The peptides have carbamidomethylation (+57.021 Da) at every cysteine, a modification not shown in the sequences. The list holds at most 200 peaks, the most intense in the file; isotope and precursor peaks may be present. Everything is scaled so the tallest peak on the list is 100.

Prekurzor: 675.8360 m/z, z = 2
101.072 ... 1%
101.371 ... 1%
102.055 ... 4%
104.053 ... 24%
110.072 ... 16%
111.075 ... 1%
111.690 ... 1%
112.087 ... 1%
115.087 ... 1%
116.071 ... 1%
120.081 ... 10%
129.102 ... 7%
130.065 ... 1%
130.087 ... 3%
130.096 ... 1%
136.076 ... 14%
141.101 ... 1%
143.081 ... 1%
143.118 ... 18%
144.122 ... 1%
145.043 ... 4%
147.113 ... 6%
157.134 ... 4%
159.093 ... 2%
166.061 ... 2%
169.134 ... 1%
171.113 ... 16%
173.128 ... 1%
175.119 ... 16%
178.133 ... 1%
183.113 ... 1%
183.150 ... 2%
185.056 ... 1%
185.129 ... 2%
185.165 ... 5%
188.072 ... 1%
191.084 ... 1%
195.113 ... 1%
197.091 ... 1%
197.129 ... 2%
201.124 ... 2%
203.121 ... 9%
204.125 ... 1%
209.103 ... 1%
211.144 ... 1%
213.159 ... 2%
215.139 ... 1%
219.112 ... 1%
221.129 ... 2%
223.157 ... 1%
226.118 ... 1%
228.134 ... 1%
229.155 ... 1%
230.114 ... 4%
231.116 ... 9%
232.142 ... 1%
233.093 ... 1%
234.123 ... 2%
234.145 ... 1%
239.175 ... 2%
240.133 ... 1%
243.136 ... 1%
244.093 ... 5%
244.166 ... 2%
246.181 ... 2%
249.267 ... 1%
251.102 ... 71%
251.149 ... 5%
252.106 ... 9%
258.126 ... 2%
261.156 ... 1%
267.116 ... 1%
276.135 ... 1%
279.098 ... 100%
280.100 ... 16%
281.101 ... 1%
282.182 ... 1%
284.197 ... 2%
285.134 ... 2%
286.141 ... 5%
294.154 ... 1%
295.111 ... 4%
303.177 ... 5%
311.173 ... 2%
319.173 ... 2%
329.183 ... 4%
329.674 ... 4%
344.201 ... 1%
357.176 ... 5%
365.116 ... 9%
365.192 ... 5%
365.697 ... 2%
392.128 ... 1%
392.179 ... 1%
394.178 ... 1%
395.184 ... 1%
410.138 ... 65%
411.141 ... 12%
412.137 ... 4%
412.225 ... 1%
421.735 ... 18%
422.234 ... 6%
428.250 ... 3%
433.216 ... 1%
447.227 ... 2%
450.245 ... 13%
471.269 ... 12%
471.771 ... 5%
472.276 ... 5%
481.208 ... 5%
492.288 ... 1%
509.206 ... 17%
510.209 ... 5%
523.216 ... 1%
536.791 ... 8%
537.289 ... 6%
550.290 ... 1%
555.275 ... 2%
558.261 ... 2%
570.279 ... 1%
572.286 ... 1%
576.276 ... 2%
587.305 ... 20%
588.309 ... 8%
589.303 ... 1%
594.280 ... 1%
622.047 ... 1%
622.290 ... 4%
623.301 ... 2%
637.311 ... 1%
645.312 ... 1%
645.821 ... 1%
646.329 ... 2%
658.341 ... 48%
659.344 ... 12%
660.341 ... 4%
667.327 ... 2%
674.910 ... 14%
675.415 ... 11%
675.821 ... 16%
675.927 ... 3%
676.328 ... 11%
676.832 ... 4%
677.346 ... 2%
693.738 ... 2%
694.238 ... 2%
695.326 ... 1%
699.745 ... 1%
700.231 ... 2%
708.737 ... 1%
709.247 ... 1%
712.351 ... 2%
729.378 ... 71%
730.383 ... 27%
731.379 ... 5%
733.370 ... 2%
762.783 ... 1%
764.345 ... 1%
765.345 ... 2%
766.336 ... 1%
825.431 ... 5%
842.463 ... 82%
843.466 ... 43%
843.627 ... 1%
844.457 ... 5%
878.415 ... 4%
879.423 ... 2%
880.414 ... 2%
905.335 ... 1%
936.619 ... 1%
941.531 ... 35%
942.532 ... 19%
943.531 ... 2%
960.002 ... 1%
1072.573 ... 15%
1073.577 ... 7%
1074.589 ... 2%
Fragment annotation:
y(1): 175.12
y(2): 303.18
y(3): 450.25
y(4): 587.31
y(5): 658.34
y(5)²⁺: 329.67
y(6): 729.38
y(6)²⁺: 365.19
y(7): 842.46
y(7)²⁺: 421.74
y(8): 941.53
y(8)²⁺: 471.27
y(9): 1072.57
y(9)²⁺: 536.79
b(2): 279.10
b(3): 410.14
b(4): 509.21
b(5): 622.29
y(3)-NH3: 433.22
y(4)-NH3: 570.28
y(6)-NH3: 712.35
y(7)-NH3: 825.43
b(3)-H2O: 392.13
a(2): 251.10
a(4): 481.21
parent-NH3²⁺: 667.33
int. AA-CO: 115.09
int. AA: 143.08
int. LA-CO: 157.13
int. LA: 185.13
int. VL-CO: 185.17
int. MV-CO: 203.12
int. AH: 209.10
int. VL: 213.16
int. MV: 231.12
int. YM-CO: 267.12
int. FQ: 276.14
int. VLA: 284.20
int. HF: 285.13
int. YM: 295.11
int. MVL: 344.20
int. YMV: 394.18
immonium Q: 101.07
immonium M: 104.05
immonium H: 110.07
immonium R-NH3: 112.09
immonium F: 120.08
immonium Y: 136.08
immonium H+i: 111.08
int. MV-CO+i: 204.13
a(2)+i: 252.11
b(2)+i: 280.10
b(2)+2i: 281.10
y(6)²⁺+i: 365.70
b(3)+i: 411.14
y(7)²⁺+i: 422.23
y(8)²⁺+i: 471.77
y(8)²⁺+2i: 472.28
b(4)+i: 510.21
y(9)²⁺+i: 537.29
y(4)+i: 588.31
y(5)+i: 659.34
y(5)+2i: 660.34
y(6)+i: 730.38
y(7)+i: 843.47
y(8)+i: 942.53
y(8)+2i: 943.53
y(9)+i: 1073.58
y(9)+2i: 1074.59
Top hit: DYMVLAAHFQR - secure, 99%
Mods: none
Formula: C61H91N17O16S
Theoretical neutral mass: 1349.6550 Da
Precursor mass error: +1.8 ppm
Matched intensity: 76%
Cleavages seen: 9 of 10
Protein match: Zinc finger protein 592 (ZNF592, Q92610)
Protein positions: 722-732
Residues whose order the peaks leave open: D1-Y2

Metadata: This sample is of Homo sapiens origin. Recorded for this sample: material: peripheral blood mononuclear cell nuclear extract; treatment: none (nuclear proteome); extract: nuclear extract, FASP digest; method: label-free, SAX fractionation; fraction: SAX pH 8. Proteins were cut into peptides with trypsin. Precursor fragmentation: HCD.